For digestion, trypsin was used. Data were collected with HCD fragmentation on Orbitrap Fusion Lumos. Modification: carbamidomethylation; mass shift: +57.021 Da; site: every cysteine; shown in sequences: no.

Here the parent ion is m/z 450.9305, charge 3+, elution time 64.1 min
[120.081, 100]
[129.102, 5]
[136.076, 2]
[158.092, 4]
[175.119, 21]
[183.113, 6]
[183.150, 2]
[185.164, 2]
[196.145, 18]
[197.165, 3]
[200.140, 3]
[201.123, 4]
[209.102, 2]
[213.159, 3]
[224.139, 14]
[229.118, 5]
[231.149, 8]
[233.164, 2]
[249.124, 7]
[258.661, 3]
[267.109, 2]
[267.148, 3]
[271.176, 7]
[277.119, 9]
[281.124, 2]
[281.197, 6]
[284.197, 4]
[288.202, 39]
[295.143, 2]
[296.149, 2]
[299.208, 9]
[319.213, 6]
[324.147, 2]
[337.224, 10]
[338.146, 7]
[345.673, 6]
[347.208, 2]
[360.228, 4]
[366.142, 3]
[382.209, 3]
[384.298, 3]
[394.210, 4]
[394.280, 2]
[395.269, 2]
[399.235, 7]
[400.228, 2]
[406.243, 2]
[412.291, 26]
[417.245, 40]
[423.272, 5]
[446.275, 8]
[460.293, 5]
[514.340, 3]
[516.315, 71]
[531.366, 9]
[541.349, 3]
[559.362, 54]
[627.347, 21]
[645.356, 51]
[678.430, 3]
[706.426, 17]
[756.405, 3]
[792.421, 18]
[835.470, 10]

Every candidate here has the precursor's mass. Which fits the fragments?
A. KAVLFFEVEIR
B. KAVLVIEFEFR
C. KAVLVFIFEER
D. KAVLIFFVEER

A fits best.

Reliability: 99%
Peak annotations:
imm F: 120.081
y1-NH3: 158.092
y1: 175.119
b2-NH3: 183.113
internal-VL-CO: 185.164
b2: 200.140
internal-EV-CO: 201.123
internal-VL: 213.159
internal-EV: 229.118
internal-FE-CO: 249.124
y4++: 258.661
internal-FF-CO: 267.148
y2-NH3: 271.176
internal-FE: 277.119
b3-H2O: 281.197
internal-AVL: 284.197
y2: 288.202
internal-FF: 295.143
b3: 299.208
internal-VLF: 360.228
a4: 384.298
b4-H2O: 394.280
b4-NH3: 395.269
y3-H2O: 399.235
b4: 412.291
y3: 417.245
y4: 516.315
a5: 531.366
b5-H2O: 541.349
b5: 559.362
y5-H2O: 627.347
y5: 645.356
a6: 678.430
b6: 706.426
y6: 792.421
b7: 835.470